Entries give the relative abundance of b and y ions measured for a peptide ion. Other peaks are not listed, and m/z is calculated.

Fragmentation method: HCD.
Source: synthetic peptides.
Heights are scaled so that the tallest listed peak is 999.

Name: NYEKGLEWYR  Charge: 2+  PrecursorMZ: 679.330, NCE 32
175.119: 110 = y1
278.114: 301 = b2
338.182: 66 = y2
407.156: 195 = b3
476.256: 175 = y7++
524.262: 182 = y3
535.251: 9 = b4
540.777: 69 = y8++
592.273: 24 = b5
592.275: 24 = b9++
622.309: 121 = y9++
653.304: 187 = y4
705.357: 17 = b6
766.388: 126 = y5
823.410: 999 = y6
834.399: 18 = b7
951.505: 474 = y7
1020.479: 12 = b8
1080.547: 427 = y8
1183.542: 5 = b9
1243.611: 14 = y9

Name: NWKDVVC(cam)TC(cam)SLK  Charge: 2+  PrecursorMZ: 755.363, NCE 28
147.113: 92 = y1
260.197: 55 = y2
301.130: 336 = b2
347.229: 64 = y3
429.224: 35 = b3
507.260: 80 = y4
544.251: 197 = b4
605.302: 749 = y10++
608.307: 92 = y5
625.768: 16 = b10++
643.320: 172 = b5
698.342: 233 = y11++
742.388: 96 = b6
768.338: 394 = y6
867.406: 462 = y7
902.419: 28 = b7
966.475: 303 = y8
1003.467: 22 = b8
1081.502: 999 = y9
1209.597: 512 = y10
1250.529: 23 = b10
1363.613: 22 = b11

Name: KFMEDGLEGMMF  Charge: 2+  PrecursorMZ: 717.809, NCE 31
166.086: 659 = y1
276.171: 15 = b2
297.127: 774 = y2
407.211: 60 = b3
475.718: 59 = b8++
504.229: 97 = b9++
536.254: 30 = b4
651.281: 109 = b5
708.302: 72 = b6
821.386: 268 = b7
950.429: 120 = b8
1007.450: 833 = b9
1138.491: 999 = b10
1269.531: 194 = b11

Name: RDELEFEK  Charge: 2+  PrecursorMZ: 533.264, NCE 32
147.113: 632 = y1
257.635: 9 = b4++
272.135: 79 = b2
276.155: 213 = y2
322.156: 27 = b5++
395.690: 6 = b6++
401.178: 135 = b3
423.224: 228 = y3
455.214: 7 = y7++
460.211: 3 = b7++
514.262: 207 = b4
552.266: 31 = y4
643.305: 999 = b5
665.350: 26 = y5
790.373: 501 = b6
794.393: 21 = y6
909.420: 21 = y7
919.416: 506 = b7

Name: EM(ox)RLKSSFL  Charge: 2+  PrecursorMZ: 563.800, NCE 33
132.102: 310 = y1
277.085: 51 = b2
279.170: 999 = y2
337.686: 42 = b5++
366.202: 85 = y3
381.202: 137 = b6++
424.718: 187 = b7++
433.186: 177 = b3
453.234: 57 = y4
499.279: 406 = y8++
546.270: 239 = b4
581.329: 127 = y5
674.365: 581 = b5
694.413: 77 = y6
761.397: 239 = b6
848.429: 275 = b7
850.515: 102 = y7
995.498: 90 = b8

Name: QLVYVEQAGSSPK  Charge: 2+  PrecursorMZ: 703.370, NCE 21
147.113: 22 = y1
242.150: 613 = b2
244.166: 190 = y2
331.198: 165 = y3
341.218: 587 = b3
418.230: 64 = y4
475.251: 202 = y5
504.282: 135 = b4
533.264: 315 = y10++
546.288: 148 = y6
582.798: 122 = y11++
603.350: 111 = b5
674.347: 234 = y7
732.393: 46 = b6
803.389: 885 = y8
860.451: 28 = b7
902.458: 598 = y9
931.488: 35 = b8
1065.521: 999 = y10
1075.542: 23 = b10
1162.574: 22 = b11
1164.589: 599 = y11
1277.674: 26 = y12

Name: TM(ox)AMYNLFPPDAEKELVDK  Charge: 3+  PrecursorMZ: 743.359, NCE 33
147.113: 88 = y1
249.090: 216 = b2
262.140: 120 = y2
320.127: 272 = b3
361.208: 46 = y3
451.168: 98 = b4
466.258: 12 = y8++
474.292: 25 = y4
572.298: 248 = y10++
603.335: 58 = y5
614.231: 40 = b5
620.825: 999 = y11++
694.359: 47 = y12++
728.274: 166 = b6
813.371: 24 = b14++
841.358: 166 = b7
931.509: 75 = y8
1046.536: 79 = y9
1143.589: 281 = y10
1240.642: 603 = y11
1387.710: 25 = y12

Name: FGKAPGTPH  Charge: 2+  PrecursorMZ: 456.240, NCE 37
156.077: 999 = y1
205.097: 31 = b2
253.130: 440 = y2
333.192: 34 = b3
404.229: 134 = b4
508.251: 161 = y5
579.289: 77 = y6
659.351: 33 = b7

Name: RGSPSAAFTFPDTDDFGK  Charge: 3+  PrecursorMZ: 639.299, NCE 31
147.113: 36 = y1
176.105: 14 = y3++
204.134: 60 = y2
278.646: 19 = b6++
301.162: 16 = b3
314.164: 97 = b7++
351.203: 162 = y3
387.698: 38 = b8++
438.222: 114 = b9++
447.696: 404 = y8++
466.230: 100 = y4
485.247: 46 = b5
511.756: 4 = b10++
521.230: 66 = y9++
556.284: 362 = b6
581.257: 46 = y5
627.321: 719 = b7
682.304: 208 = y6
774.389: 260 = b8
797.331: 175 = y7
875.437: 273 = b9
894.384: 999 = y8
1022.505: 118 = b10
1041.452: 132 = y9
1142.500: 62 = y10
1289.568: 13 = y11

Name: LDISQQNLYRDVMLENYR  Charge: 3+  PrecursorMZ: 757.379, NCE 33
175.119: 135 = y1
229.118: 327 = b2
342.202: 53 = b3
429.234: 45 = b4
452.225: 79 = y3
581.268: 56 = y4
598.298: 69 = y9++
673.839: 30 = b11++
679.830: 121 = y10++
694.352: 142 = y5
736.372: 101 = y11++
793.393: 176 = y12++
825.392: 176 = y6
857.422: 329 = y13++
921.452: 295 = y14++
924.461: 82 = y7
964.968: 999 = y15++
1021.510: 350 = y16++
1039.488: 51 = y8
1079.023: 267 = y17++

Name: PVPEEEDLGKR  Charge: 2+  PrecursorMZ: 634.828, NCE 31
175.119: 62 = y1
197.128: 165 = b2
303.214: 7 = y2
360.235: 14 = y3
423.719: 7 = y7++
473.319: 52 = y4
488.241: 19 = y8++
536.767: 999 = y9++
586.301: 41 = y10++
588.346: 13 = y5
717.389: 34 = y6
846.432: 82 = y7
975.474: 47 = y8
1072.527: 327 = y9

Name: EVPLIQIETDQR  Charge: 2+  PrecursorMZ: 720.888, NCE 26
175.119: 14 = y1
229.118: 42 = b2
303.178: 134 = y2
326.171: 19 = b3
418.204: 17 = y3
439.255: 30 = b4
501.764: 20 = y8++
519.252: 47 = y4
552.339: 24 = b5
558.306: 4 = y9++
606.833: 999 = y10++
648.295: 123 = y5
656.367: 9 = y11++
680.398: 12 = b6
761.379: 147 = y6
793.482: 7 = b7
889.437: 260 = y7
922.524: 3 = b8
1002.521: 150 = y8
1115.605: 37 = y9
1212.658: 138 = y10